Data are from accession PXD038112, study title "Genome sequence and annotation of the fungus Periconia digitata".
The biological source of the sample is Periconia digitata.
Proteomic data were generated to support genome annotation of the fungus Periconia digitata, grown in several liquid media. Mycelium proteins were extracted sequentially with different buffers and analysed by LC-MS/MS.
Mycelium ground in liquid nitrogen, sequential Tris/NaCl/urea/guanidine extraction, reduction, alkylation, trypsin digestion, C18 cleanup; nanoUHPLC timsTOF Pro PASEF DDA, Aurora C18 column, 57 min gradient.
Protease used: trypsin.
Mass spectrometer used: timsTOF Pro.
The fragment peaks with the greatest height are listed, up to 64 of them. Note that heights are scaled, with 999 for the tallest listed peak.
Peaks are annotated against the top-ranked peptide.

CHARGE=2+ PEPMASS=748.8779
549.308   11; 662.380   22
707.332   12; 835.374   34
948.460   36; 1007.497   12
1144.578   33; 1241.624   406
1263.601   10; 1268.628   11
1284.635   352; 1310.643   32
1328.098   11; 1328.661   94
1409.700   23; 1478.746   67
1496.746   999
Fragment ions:
835.374	y7+
948.460	y8+
1144.578	y10+
1241.624	y11+
1328.661	y12+
549.308	b6+
662.380	b7+
1007.497	b10+
1263.601	b12+
1310.643	y12-H2O+
1496.746	parent+
Best hit: PASPPVLTEDQQSK
Match confidence: confident
PTMs: none | Elemental formula: C64H105N17O24 | Mass error: -7.1 ppm | Explained intensity: 78% | Bonds covered: 7 of 13 | Source protein: CRAL-TRIO domain-containing protein (PDIGIT_LOCUS14380, A0A9W4UU41) | Order not fixed by the main ion series: P1-A2, P5-V6, T8-D10, S13-K14